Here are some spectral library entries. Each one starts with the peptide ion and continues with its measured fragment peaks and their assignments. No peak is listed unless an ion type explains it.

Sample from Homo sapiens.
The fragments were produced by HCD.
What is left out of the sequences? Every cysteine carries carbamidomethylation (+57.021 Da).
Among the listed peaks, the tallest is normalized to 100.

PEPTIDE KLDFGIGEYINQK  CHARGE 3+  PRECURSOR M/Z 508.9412
120.081 / 15 (imm. F)
129.103 / 24 (y1-H2O)
130.087 / 3 (y1-NH3)
136.076 / 100 (imm. Y)
147.113 / 10 (y1)
159.076 / 21 (internal GE-CO)
187.072 / 34 (internal GE)
201.124 / 2 (internal LD-CO)
228.135 / 5 (internal IN)
229.119 / 3 (internal LD)
235.108 / 4 (internal DF-CO)
242.187 / 3 (b2)
243.109 / 28 (internal NQ)
249.160 / 32 (internal YI-CO)
257.162 / 18 (y2-H2O)
258.145 / 27 (y2-NH3)
263.104 / 5 (internal DF)
275.172 / 15 (y2)
277.156 / 4 (internal YI)
320.124 / 17 (internal DFG)
333.189 / 3 (y5++)
339.203 / 5 (b3-H2O)
350.135 / 5 (internal GEY)
356.194 / 3 (internal INQ)
357.213 / 14 (b3)
372.190 / 30 (y3-NH3)
389.215 / 83 (y3)
391.195 / 5 (internal YIN)
433.208 / 16 (internal LDFG)
485.271 / 5 (y4-NH3)
502.301 / 68 (y4)
519.258 / 4 (internal YINQ)
533.307 / 12 (a5)
543.295 / 5 (b5-H2O)
561.305 / 65 (b5)
646.395 / 6 (a6)
648.332 / 6 (y5-NH3)
656.372 / 4 (b6-H2O)
665.363 / 78 (y5)
674.388 / 26 (b6)
713.403 / 5 (b7-H2O)
731.407 / 15 (b7)
794.401 / 4 (y6)
834.407 / 3 (y7-NH3)
851.424 / 19 (y7)
860.451 / 5 (b8)
Posterior probability: 99%

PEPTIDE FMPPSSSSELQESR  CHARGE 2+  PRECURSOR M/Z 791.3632
120.081 / 3 (imm. F)
157.097 / 3 (internal PS-CO)
167.118 / 3 (internal PP-CO)
175.119 / 3 (y1)
185.092 / 6 (internal PS)
195.113 / 2 (internal PP)
251.121 / 16 (a2)
254.114 / 2 (internal PSS-H2O)
262.151 / 11 (y2)
272.124 / 1 (internal PSS)
279.116 / 4 (b2)
282.145 / 3 (internal PPS)
369.177 / 2 (internal PPSS)
391.193 / 2 (y3)
456.208 / 1 (internal PPSSS)
519.252 / 4 (y4)
594.775 / 2 (y11-H2O++)
603.783 / 24 (y11++)
632.335 / 6 (y5)
643.303 / 5 (y12-H2O++)
652.309 / 100 (y12++)
761.378 / 5 (y6)
848.408 / 6 (y7)
935.444 / 6 (y8)
1022.473 / 13 (y9)
1109.504 / 22 (y10)
1189.528 / 2 (y11-NH3)
1206.557 / 45 (y11)
1286.573 / 2 (y12-NH3)
1303.610 / 17 (y12)
Posterior probability: 99%

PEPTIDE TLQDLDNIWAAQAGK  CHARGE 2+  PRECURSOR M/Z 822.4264
129.102 / 15 (y1-H2O)
130.087 / 3 (y1-NH3)
147.113 / 15 (y1)
159.092 / 4 (imm. W)
187.144 / 77 (a2)
197.128 / 3 (b2-H2O)
200.104 / 3 (internal AQ)
204.134 / 20 (y2)
215.139 / 31 (b2)
242.149 / 9 (internal LQ)
244.093 / 29 (internal QD)
258.145 / 6 (y3-NH3)
271.140 / 3 (internal AAQ)
275.171 / 42 (y3)
343.160 / 7 (internal LDN)
343.198 / 11 (b3)
357.177 / 10 (internal LQD)
386.204 / 11 (y4-NH3)
403.230 / 22 (y4)
440.213 / 8 (b4-H2O)
458.229 / 21 (b4)
474.266 / 35 (y5)
545.305 / 53 (y6)
706.350 / 23 (y13-H2O++)
715.359 / 4 (y13++)
731.383 / 100 (y7)
782.363 / 7 (b7-H2O)
783.357 / 9 (b7-NH3)
800.382 / 4 (b7)
844.476 / 14 (y8)
896.442 / 4 (b8-NH3)
913.462 / 9 (b8)
958.511 / 30 (y9)
1056.502 / 7 (y10-NH3)
1073.537 / 56 (y10)
1186.623 / 20 (y11)
1284.626 / 4 (y12-NH3)
1301.652 / 40 (y12)
1429.710 / 14 (y13)
Posterior probability: 99%

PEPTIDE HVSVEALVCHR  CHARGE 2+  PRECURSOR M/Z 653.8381
110.072 / 50 (imm. H)
175.119 / 16 (y1)
185.166 / 4 (internal LV-CO)
209.140 / 81 (a2)
213.160 / 1 (internal LV)
229.117 / 1 (internal VE)
237.135 / 75 (b2)
306.156 / 4 (b3-H2O)
312.177 / 2 (y2)
324.167 / 4 (b3)
405.225 / 4 (b4-H2O)
423.233 / 1 (b4)
472.208 / 5 (y3)
552.276 / 5 (b5)
571.275 / 7 (y4)
585.309 / 4 (y10++)
623.317 / 1 (b6)
644.836 / 7 (precursor-H2O++)
645.335 / 7 (precursor-NH3++)
684.358 / 5 (y5)
755.398 / 14 (y6)
835.464 / 2 (b8)
866.435 / 1 (y7-H2O)
884.441 / 18 (y7)
983.515 / 12 (y8)
1052.537 / 2 (y9-H2O)
1053.513 / 5 (y9-NH3)
1070.542 / 100 (y9)
1169.611 / 18 (y10)
Posterior probability: 99%